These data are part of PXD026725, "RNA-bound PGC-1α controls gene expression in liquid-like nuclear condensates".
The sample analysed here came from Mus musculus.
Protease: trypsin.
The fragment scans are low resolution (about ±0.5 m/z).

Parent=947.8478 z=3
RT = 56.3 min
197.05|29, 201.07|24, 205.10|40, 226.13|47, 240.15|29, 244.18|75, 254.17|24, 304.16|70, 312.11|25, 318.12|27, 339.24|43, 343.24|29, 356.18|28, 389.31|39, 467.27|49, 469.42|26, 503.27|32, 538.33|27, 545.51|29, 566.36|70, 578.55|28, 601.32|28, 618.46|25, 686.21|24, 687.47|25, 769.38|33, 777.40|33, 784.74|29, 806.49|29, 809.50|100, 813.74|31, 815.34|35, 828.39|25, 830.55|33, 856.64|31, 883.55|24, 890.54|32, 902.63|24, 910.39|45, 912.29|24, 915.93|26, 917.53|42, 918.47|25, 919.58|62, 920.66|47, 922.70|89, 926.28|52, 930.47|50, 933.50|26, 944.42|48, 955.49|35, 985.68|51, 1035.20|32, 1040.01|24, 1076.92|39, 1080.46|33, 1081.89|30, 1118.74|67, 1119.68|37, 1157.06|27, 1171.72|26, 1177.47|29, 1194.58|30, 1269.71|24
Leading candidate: VGM(+15.99)LLDEASGVNKHQQPVLPAGLQVPK (highly likely, 90%)
Chemical formula: C125H209N35O38S | Mass error: -0.1 ppm | Intensity explained: 29% | Backbone bonds with an ion: 9 of 26 | Protein match: Exosome complex component 10 (Exosc10, P56960) | Protein positions: 124-150 | Order not shown by the fragments: V1-M3, D6-S9, V11-Q16, P17-V18, P20-Q24, P26-K27
Peak annotations: y2 244.18, y3 343.24, y8 809.50, y9 922.70, y11 1118.74, y17+++ 618.46, y18++ 955.49, y22++ 1157.06, y24++ 1269.71, b3 304.16, y2-H2O 226.13, y5-H2O 566.36, y11 iso1 1119.68